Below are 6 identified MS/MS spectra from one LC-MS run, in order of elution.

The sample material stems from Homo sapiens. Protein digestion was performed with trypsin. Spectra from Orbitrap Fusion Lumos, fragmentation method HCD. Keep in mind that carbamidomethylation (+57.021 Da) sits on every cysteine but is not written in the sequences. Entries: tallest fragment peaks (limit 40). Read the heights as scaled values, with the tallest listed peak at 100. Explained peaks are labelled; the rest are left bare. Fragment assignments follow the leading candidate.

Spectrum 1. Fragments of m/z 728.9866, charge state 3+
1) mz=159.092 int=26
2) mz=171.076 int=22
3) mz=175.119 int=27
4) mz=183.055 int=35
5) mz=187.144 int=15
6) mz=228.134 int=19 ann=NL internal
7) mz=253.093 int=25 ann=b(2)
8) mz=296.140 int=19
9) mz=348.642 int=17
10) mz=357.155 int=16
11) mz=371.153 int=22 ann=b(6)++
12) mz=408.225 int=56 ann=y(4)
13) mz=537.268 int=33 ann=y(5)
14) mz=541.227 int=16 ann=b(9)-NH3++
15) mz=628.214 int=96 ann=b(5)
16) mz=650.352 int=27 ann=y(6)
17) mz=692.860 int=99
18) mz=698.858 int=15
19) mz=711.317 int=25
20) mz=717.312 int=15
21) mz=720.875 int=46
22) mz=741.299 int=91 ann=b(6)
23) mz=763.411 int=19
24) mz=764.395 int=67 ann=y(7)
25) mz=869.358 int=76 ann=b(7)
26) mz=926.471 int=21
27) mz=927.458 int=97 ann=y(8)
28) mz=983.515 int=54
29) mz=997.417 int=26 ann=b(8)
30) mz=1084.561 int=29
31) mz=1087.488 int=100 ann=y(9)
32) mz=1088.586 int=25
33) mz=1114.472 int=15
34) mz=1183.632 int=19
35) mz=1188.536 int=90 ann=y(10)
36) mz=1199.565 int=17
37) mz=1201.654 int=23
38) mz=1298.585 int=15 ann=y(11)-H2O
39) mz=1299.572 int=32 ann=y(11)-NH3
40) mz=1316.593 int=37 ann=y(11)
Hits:
- N[Deamidated]HTCNLQQTCYNLQ[Deamidated]GGFK | good
- NHTCN[Deamidated]LQQTCYNLQ[Deamidated]GGFK | speculative

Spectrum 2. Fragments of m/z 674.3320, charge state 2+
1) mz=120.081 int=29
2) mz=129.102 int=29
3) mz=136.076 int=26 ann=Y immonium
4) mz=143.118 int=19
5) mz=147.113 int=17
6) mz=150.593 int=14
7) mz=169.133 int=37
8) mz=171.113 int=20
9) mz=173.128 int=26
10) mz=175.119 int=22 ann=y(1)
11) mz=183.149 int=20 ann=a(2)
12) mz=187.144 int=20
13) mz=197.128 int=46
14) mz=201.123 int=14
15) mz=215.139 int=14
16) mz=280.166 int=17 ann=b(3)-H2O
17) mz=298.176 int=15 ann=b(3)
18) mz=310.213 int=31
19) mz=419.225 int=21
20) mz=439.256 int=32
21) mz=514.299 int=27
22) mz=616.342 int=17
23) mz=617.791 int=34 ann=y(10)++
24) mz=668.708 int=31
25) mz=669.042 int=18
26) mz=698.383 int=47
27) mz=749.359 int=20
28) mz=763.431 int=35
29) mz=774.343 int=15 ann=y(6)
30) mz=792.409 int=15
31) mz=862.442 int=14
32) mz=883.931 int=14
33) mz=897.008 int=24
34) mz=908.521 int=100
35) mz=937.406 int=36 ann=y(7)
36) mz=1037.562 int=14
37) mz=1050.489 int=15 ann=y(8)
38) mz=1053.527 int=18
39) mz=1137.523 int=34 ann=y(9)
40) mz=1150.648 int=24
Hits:
- LPSLYDYSAYR | firm

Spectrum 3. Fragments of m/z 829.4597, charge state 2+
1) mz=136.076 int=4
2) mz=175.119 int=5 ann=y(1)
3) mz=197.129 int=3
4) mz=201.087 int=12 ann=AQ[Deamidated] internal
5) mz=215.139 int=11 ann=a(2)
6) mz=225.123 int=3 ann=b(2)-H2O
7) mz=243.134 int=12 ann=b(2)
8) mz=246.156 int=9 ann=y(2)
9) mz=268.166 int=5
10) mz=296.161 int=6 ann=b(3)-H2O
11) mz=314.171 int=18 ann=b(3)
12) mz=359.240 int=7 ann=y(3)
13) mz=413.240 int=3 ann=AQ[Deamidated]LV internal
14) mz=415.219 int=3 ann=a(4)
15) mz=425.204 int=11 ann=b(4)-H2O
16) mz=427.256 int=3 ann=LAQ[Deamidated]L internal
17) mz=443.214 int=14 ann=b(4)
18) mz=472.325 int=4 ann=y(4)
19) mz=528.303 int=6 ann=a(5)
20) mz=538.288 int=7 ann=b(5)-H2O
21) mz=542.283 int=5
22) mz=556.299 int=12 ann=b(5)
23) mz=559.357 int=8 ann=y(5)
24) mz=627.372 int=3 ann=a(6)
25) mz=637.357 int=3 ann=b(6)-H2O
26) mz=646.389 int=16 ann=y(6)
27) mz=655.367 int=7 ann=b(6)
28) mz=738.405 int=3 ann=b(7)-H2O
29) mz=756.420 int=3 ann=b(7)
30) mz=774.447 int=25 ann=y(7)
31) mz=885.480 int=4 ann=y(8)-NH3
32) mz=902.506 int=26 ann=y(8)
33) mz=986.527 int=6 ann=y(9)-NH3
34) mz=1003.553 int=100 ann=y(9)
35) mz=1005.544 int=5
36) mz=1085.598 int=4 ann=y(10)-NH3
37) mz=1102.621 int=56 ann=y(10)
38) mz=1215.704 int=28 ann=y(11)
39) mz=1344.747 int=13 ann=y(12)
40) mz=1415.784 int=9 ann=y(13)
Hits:
- ELAQ[Deamidated]LVTQQSSLIAR | firm

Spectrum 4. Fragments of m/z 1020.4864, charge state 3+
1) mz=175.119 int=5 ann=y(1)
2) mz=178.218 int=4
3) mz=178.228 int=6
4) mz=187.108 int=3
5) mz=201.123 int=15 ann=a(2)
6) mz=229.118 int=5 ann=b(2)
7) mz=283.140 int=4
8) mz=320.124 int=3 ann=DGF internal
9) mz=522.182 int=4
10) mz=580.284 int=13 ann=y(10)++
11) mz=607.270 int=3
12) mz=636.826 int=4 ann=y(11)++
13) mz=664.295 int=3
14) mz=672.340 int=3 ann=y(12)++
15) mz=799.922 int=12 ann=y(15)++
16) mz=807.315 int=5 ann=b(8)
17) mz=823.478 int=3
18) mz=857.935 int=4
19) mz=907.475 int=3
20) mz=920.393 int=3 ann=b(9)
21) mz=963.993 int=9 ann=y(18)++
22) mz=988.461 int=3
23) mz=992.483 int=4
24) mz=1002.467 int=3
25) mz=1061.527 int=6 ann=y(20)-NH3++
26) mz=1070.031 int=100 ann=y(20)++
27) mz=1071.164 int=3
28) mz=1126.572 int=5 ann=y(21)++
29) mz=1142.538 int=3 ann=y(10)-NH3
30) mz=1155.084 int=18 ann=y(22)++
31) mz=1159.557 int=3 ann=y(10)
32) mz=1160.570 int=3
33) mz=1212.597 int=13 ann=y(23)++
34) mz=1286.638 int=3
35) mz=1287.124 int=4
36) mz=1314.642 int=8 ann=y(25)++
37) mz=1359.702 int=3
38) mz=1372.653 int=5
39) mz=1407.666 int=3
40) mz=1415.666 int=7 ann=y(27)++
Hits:
- N[Deamidated]ISDGFDGIPDNVDAALALPAHSYSGRER picked at isotope +1 | good

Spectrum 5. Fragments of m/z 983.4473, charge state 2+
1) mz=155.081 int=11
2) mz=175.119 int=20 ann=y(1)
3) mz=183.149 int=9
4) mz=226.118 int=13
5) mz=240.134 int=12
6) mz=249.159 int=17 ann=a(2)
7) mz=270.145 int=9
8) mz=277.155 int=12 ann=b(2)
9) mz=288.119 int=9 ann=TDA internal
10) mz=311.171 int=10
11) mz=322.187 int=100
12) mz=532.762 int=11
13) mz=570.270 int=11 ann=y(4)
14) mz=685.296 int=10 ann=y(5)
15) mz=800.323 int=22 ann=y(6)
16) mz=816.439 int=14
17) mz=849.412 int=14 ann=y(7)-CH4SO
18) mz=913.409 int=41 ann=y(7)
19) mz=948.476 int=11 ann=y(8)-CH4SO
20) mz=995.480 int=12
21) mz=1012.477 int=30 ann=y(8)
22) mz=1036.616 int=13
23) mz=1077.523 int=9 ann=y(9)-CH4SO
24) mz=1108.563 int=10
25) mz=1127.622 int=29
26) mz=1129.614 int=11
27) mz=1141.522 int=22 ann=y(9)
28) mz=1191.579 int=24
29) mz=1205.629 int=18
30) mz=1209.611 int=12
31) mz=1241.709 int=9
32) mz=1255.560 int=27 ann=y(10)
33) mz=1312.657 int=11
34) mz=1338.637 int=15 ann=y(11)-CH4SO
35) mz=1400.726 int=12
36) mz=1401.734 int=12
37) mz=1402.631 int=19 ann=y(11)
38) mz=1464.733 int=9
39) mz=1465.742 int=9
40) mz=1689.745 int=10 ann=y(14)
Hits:
- LYTDAFNEVIDDFM[Oxidation]TR | firm

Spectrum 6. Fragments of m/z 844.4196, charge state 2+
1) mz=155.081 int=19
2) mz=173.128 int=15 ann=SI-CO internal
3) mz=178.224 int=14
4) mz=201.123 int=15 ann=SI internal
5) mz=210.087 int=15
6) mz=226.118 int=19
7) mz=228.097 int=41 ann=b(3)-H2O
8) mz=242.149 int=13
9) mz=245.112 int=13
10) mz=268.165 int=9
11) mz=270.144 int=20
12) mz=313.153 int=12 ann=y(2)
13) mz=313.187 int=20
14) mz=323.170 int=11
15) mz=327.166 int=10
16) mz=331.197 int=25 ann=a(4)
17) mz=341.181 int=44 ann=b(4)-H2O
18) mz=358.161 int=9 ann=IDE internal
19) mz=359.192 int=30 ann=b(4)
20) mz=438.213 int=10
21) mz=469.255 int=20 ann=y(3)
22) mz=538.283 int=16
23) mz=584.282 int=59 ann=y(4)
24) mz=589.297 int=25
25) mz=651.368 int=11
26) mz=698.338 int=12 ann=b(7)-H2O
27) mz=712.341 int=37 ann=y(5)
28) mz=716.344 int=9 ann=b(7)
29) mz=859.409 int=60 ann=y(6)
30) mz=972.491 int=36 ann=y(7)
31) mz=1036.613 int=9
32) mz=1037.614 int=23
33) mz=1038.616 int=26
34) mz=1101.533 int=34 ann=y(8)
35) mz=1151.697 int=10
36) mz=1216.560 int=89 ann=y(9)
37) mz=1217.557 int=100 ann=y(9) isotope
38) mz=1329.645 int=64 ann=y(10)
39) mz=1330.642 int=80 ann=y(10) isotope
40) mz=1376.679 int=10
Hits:
- ASSIIDELFQDRFF | firm